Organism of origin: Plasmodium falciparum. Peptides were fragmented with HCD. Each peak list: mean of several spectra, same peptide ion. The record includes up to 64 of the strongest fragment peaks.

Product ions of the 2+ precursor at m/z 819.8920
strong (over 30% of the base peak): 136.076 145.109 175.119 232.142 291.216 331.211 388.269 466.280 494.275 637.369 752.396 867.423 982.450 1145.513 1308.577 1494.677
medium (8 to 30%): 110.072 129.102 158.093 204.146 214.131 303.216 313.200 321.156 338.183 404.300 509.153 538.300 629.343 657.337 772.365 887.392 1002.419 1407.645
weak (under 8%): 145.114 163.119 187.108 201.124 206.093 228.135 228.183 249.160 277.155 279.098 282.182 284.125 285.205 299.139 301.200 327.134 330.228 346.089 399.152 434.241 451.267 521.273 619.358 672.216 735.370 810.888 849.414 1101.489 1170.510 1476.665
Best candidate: (+144.10)-SVYYDDDVSLYR
Estimated confidence: 99%
From protein: High molecular weight rhoptry protein 2 (RhopH2, C0H571); Position in protein: 834-845; Taxon: Plasmodium falciparum; Order not fixed by the main ion series: none
Fragment matches:
  637.37 y5
  232.14 b1
  331.21 b2
  752.40 y6
  175.12 y1
  1145.51 y9
  867.42 y7
  494.28 b3
  1308.58 y10
  136.08 imm. Y
  145.11 intact tag
  982.45 y8
  466.28 a3
  204.15 a1
  303.22 a2
  321.16 y2-NH3
  1002.42 b7
  1407.65 y11
  538.30 y4
  772.37 b5
  338.18 y2
  158.09 y1-NH3
  509.15 internal YDDD
  887.39 b6
  657.34 b4
  629.34 a4
  313.20 b2-H2O
  434.24 y3-NH3
  451.27 y3
  810.89 parent-H2O 2+
  1170.51 b9-H2O
  299.14 internal YY-CO
  521.27 y4-NH3
  201.12 internal SL
  346.09 internal DDD
  1101.49 b8
  249.16 internal LY-CO
  619.36 y5-H2O
  187.11 internal VS
  735.37 y6-NH3
  327.13 internal YY
  279.10 internal YD
  849.41 y7-H2O
  277.16 internal LY